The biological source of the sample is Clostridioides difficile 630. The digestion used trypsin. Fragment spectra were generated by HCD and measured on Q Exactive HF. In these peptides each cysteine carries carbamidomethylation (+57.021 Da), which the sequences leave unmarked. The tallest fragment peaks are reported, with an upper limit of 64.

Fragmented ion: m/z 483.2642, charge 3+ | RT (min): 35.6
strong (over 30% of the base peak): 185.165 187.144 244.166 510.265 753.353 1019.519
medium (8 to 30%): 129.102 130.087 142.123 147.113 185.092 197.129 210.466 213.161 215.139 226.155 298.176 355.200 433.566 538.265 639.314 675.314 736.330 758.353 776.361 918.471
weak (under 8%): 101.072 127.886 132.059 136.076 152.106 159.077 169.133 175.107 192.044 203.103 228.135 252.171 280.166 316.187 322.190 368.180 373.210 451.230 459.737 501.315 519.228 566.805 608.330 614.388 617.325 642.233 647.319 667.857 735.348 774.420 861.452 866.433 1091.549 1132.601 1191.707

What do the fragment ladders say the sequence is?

The precursor ion (m/z 483.2642, charge 3+) has a neutral mass of 1446.771 Da.

From a start of water plus a proton (19.018), the y ions read from the C-terminal end:
y1 147.113: +128.095 = K
y2 244.166: +97.053 = P
y3 373.210: +129.044 = E
y5 614.388: +241.178 = a gap, perhaps K + L/I
y6 774.420: +160.032 = C(+57.02)
y7 861.452: +87.032 = S
y8 918.471: +57.019 = G
y9 1019.519: +101.048 = T
y10 1132.601: +113.082 = L/I
How far from the last y ion to MH+? 315.18 = a gap of unknown composition

We read the b series from the N-terminus, starting from a proton (1.007):
b2 215.139: +214.132 = a gap, perhaps L/I + T
b3 316.187: +101.048 = T

Partial sequence: <214.132>TLTGSC<241.178>EPK. Mass does not tell L from I, so L stands for either.

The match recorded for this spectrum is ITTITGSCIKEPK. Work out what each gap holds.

214.132 = IT (calculated 214.132)
241.178 = IK (calculated 241.179)
Peptide mass: 1446.775 Da (calculated).

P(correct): 0.99
What each peak is: 129.102 (y1-18), 130.087 (y1-17), 147.113 (y1), 159.077 (internal TG), 175.107 (internal TT-28), 185.092 (internal TT-18), 187.144 (a2), 197.129 (b2-18), 203.103 (internal TT), 215.139 (b2), 226.155 (y2-18), 244.166 (y2), 298.176 (b3-18), 316.187 (b3), 355.200 (y3-18), 373.210 (y3), 451.230 (y8-17^2), 459.737 (y8^2), 510.265 (y9^2), 566.805 (y10^2), 608.330 (y11-18^2), 614.388 (y5), 617.325 (y11^2), 667.857 (y12^2), 774.420 (y6), 861.452 (y7), 918.471 (y8), 1019.519 (y9), 1132.601 (y10)
Probable co-eluting peptide: VINTSEFR, 2+, precursor 483.26. Ions: 213.161 (b2), 322.190 (y2), 538.265 (y4), 639.314 (y5), 753.353 (y6), 866.433 (y7)